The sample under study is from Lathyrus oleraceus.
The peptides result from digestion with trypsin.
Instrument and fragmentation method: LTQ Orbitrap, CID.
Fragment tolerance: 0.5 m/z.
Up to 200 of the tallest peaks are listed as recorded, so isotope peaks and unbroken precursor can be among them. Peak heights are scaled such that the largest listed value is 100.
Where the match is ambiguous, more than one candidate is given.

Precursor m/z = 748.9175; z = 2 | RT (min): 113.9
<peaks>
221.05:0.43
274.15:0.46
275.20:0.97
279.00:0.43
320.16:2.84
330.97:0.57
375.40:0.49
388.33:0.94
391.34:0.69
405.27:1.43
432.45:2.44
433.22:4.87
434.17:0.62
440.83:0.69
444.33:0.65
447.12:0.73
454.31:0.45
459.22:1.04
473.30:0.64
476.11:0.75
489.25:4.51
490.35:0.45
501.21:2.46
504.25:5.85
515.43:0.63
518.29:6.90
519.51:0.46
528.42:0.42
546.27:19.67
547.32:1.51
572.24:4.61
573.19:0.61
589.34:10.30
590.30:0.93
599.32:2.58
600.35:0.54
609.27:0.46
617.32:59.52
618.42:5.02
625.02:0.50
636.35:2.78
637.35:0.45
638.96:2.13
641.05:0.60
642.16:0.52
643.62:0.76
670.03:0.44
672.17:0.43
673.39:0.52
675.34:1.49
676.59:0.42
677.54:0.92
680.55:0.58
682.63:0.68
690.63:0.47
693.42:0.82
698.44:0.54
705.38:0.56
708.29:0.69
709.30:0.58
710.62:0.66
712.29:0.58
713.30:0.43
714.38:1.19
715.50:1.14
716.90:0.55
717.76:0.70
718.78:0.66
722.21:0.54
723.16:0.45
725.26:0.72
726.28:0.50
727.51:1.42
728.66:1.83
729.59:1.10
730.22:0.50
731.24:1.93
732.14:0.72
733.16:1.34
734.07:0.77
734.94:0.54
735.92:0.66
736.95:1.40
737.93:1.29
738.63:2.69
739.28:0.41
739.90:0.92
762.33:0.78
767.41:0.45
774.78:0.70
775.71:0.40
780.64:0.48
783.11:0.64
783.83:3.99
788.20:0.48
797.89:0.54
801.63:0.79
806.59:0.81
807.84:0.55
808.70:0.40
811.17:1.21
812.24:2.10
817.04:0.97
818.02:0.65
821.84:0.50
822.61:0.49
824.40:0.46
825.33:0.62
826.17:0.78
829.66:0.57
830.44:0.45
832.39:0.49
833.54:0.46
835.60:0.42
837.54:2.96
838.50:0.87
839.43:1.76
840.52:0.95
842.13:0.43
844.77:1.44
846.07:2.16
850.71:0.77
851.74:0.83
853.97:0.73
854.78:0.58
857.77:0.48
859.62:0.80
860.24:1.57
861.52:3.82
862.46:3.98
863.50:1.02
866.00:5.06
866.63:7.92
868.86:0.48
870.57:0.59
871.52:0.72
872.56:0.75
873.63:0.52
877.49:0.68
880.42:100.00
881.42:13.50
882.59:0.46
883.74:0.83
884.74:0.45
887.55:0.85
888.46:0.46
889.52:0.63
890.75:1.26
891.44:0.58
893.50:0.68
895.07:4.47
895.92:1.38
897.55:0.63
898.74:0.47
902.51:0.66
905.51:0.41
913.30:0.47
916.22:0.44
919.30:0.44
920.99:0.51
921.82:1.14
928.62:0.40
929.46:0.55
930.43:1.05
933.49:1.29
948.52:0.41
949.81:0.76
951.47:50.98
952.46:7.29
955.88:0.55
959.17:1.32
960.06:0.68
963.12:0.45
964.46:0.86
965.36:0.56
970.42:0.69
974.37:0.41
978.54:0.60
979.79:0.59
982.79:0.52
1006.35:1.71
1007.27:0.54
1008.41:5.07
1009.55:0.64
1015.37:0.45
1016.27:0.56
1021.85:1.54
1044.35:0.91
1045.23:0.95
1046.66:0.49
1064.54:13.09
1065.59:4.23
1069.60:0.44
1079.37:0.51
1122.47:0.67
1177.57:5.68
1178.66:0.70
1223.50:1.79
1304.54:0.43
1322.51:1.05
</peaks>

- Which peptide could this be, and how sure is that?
  GYVLLAPFFGGTVR (0.99)

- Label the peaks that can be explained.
  489.25 → y5
636.35 → y6 +F
880.42 → y8 +PF
951.47 → y9 +A
1064.54 → y10 +L
1177.57 → y11 +L
638.96 → y12^2 +V
320.16 → b3 +GYV
433.22 → b4 +L
546.27 → b5 +L
617.32 → b6 +A
861.52 → b8 +PF
1008.41 → b9 +F
1065.59 → b10 +G
862.46 → y8-H2O
599.32 → b6-H2O
518.29 → a5
589.34 → a6 or y11^2
434.17 → b4 M+1
490.35 → y5 M+1
547.32 → b5 M+1
600.35 → b6-H2O M+1
618.42 → b6 M+1
637.35 → y6 M+1
863.50 → y8-H2O M+1
881.42 → y8 M+1
952.46 → y9 M+1
1009.55 → b9 M+1
1178.66 → y11 M+1

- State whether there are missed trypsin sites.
  Missed sites: 0.

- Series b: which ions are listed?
  b3, b4, b5, b6, b8, b9 and b10.

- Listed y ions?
  y5, y6, y8, y9, y10, y11 and y12.

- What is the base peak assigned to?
  The annotation at m/z 880.42 is y8, which stands for the last 8 residues (PFFGGTVR), charge 1+.